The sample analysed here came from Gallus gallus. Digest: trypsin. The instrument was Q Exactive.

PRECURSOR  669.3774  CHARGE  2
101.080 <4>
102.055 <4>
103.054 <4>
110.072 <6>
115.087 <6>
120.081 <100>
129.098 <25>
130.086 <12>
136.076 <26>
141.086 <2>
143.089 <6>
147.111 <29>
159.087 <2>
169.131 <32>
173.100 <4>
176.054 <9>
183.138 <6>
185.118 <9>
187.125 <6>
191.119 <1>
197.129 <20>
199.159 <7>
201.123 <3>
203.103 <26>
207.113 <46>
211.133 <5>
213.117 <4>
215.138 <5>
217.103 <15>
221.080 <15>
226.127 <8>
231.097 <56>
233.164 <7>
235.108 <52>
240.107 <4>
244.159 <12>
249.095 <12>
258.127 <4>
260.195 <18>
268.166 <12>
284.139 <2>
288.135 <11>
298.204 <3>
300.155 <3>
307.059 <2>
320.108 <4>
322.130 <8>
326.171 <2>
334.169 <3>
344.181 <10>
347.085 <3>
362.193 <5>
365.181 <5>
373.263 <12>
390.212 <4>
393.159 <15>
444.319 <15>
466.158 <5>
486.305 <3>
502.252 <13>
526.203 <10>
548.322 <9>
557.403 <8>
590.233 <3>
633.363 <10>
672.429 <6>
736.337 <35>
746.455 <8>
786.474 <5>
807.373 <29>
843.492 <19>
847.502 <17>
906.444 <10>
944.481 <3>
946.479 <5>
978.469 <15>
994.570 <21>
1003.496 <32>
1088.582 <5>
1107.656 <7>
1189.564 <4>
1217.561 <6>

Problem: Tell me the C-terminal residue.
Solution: Lysine [K].

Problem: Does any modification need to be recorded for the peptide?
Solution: None to report.

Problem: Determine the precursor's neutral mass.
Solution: 1336.740 Da, i.e. (m/z − 1.00728) × 2.

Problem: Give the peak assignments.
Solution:
ion	m/z
y1+ +K	147.111
y4+ +NKP	486.305
y5+ +F	633.363
y6+ +L	746.455
y7+ +T	847.502
y8+ +F	994.570
y9+ +I	1107.656
b2+ +TE	231.097
b3+ +I	344.181
y1-NH3+	130.086
b3-H2O+	326.171
a2+	203.103
int. FNK	390.212
immonium E	102.055
immonium F	120.081

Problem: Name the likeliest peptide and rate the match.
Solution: TEIFTLFNKPK
Reliability: confident
Alternative assignments: nothing close

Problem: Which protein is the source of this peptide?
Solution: Raftlin (RFTN1, Q7SZI5), residues 288 to 298.